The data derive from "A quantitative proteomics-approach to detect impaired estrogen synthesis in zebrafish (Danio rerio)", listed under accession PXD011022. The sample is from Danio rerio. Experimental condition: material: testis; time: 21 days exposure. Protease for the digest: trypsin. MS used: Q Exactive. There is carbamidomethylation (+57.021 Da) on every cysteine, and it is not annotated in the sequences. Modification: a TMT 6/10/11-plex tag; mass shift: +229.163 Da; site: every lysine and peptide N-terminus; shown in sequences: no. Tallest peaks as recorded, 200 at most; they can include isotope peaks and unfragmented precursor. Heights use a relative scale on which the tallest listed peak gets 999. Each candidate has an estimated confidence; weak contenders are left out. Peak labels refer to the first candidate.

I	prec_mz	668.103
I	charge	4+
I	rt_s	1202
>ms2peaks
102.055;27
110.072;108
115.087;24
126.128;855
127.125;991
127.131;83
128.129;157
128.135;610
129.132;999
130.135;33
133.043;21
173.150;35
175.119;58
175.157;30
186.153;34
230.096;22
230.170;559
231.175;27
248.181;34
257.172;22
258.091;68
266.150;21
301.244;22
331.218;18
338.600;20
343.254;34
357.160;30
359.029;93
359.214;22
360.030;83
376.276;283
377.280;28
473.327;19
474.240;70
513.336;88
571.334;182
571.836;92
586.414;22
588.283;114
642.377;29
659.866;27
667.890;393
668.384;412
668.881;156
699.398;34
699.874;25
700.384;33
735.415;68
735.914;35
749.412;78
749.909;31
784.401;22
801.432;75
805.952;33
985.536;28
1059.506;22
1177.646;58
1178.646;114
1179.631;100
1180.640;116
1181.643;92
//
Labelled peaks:
mz,ion
376.276,y1 +K
513.336,y2 +H
257.172,y2(2+)
642.377,y3 +E
699.398,y4 +G
1059.506,y7 +AEC
359.214,b1 +E
474.240,b2 +D
588.283,b3 +N
784.401,b5 +PV
571.334,b6(2+) +K
699.874,b8(2+) +PC
749.412,b9(2+) +V
805.952,b10(2+) +I
331.218,a1
357.160,internal-PCV
102.055,imm(E)
110.072,imm(H)
133.043,imm(C(cam))
230.170,intact tag
126.128,tag reporter
127.125,tag reporter
127.131,tag reporter
128.129,tag reporter
128.135,tag reporter
129.132,tag reporter
130.135,tag reporter
231.175,intact tag isotope
377.280,y1 isotope
571.836,b6(2+) isotope
749.909,b9(2+) isotope
Interpretation: EDNPVKPCVIAECGEHK [very strong]
Modified residues: only the fixed ones | Calculated monoisotopic mass: 2668.3921 Da | Bond coverage: 12 of 16 | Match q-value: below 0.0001 | Protein: Peptidyl-prolyl cis-trans isomerase D (ppid, Q6IQL7) | Taxon: Danio rerio | Order taken from the database: P4-V5, P7-C8, A11-C13